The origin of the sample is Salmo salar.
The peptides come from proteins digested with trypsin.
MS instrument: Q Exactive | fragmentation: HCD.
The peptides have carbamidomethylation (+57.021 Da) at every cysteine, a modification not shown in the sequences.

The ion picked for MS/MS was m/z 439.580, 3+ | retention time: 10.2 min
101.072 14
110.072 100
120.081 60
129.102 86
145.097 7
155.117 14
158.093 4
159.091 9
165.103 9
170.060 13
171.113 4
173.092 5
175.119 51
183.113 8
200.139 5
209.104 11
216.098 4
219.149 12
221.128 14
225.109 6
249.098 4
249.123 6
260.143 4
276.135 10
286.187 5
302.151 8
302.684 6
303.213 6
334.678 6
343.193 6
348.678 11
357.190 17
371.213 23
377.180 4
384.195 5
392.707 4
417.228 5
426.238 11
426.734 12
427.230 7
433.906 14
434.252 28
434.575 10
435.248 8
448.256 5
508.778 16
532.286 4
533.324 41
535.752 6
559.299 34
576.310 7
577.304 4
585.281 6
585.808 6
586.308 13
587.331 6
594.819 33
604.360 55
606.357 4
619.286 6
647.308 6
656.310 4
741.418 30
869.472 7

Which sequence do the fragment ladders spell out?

The 3+ precursor ion, m/z 439.580, has neutral mass 1315.718 Da.

y ions in order from the C-terminus, measured from water plus a proton (19.018):
y1 175.119: +156.101 = R
y2 303.213: +128.094 = K
y3 434.252: +131.039 = M
y4 533.324: +99.072 = V
y5 604.360: +71.036 = A
y6 741.418: +137.058 = H
y7 869.472: +128.054 = Q
MH+ - last y ion: 447.25 = a stretch of undetermined residues

For the b series, read from the N-terminus and start from a proton (1.007):
b2 200.139: +199.132 = a gap consistent with A + K
b4 448.256: +248.117 = a gap consistent with F + T
b5 576.310: +128.054 = Q

Combined: [gap 199.132][gap 248.117]QHAVMKR. These steps give only the mass of each gap.

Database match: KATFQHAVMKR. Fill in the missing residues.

199.132 = KA (calculated 199.132)
248.117 = TF (calculated 248.116)
Calculated mass 1315.718 Da; observed 1315.718 Da.

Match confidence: 99%
Fragment annotation:
101.07  imm(Q)
110.07  imm(H)
120.08  imm(F)
145.10  internal-AT-CO
158.09  y1-NH3
171.11  internal-AV
173.09  internal-AT
175.12  y1
183.11  b2-NH3
200.14  b2
209.10  internal-HA
221.13  internal-TF-CO
249.12  internal-TF
260.14  internal-MK
276.14  internal-FQ
286.19  y2-NH3
302.15  internal-AVM
302.68  y5 2+
303.21  y2
348.68  b6-NH3 2+
357.19  b6 2+
371.21  y6 2+
377.18  internal-TFQ
384.20  b7-NH3 2+
392.71  b7 2+
417.23  y3-NH3
426.73  y7-NH3 2+
433.91  prec-NH3 3+
434.25  y3
448.26  b4
508.78  y8 2+
533.32  y4
559.30  y9 2+
576.31  b5
585.81  y10-H2O 2+
586.31  y10-NH3 2+
587.33  y5-NH3
594.82  y10 2+
604.36  y5
741.42  y6
869.47  y7